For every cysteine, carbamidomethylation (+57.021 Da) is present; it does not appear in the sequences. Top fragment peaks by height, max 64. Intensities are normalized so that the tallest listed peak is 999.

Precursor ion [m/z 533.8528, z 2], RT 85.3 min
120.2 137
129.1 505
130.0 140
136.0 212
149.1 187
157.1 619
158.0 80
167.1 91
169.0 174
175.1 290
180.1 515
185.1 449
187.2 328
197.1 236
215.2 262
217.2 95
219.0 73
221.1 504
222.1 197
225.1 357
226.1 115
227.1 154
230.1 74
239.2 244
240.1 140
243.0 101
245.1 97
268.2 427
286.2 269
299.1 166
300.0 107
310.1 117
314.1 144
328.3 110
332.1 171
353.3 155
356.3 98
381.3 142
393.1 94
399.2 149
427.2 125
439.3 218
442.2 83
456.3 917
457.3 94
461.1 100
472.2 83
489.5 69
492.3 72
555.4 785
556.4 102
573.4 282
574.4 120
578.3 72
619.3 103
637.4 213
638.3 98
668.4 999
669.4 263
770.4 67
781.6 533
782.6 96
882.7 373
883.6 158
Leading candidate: ALTLLVPALR
Est. probability: 99%
Mass error: +0.0 ppm; Explained intensity: 48%; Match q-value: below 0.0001; Protein match: dITP/XTP pyrophosphatase (MSMEI_4773, I7GD46); Protein positions: 187-196; Species: Mycolicibacterium smegmatis; Order not shown by the fragments: A1-L2, P7-L9
Peaks accounted for: a2 at 157.1, b2-18 at 167.1, y1 at 175.1, b2 at 185.1, b3-18 at 268.2, b3 at 286.2, b4-18 at 381.3, b4 at 399.2, y4-17 at 439.3, y4 at 456.3, y4 isotope at 457.3, y9-18^2+ at 489.5, y5 at 555.4, y5 isotope at 556.4, y6 at 668.4, y6 isotope at 669.4, y7 at 781.6, y7 isotope at 782.6, y8 at 882.7, y8 isotope at 883.6

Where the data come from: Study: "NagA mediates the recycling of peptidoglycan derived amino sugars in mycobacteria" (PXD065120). In terms of species, the sample is from Mycolicibacterium smegmatis. Experimental condition: material: whole cells; medium: Middlebrook 7H9; time: mid-exponential phase (OD600 0.8); genotype: wild type. Digestion was done with trypsin. The data come from Orbitrap Fusion. Fragment tolerance: 0.5 m/z.